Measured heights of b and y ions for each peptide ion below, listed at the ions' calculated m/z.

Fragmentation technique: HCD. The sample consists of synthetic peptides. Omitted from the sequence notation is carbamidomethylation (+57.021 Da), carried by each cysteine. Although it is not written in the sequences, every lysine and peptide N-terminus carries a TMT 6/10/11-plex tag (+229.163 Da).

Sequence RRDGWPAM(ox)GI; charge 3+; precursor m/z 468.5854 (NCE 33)
132.102=0.19 y1
189.123=0.33 y2
271.690=0.08 b2^2
329.203=0.10 b3^2
336.159=0.07 y3
357.714=0.05 b4^2
386.271=0.03 b1
450.754=0.21 b5^2
499.280=0.16 b6^2
504.249=0.05 y5
534.799=1.00 b7^2
608.316=0.36 b8^2
636.827=0.28 b9^2
657.399=0.01 b3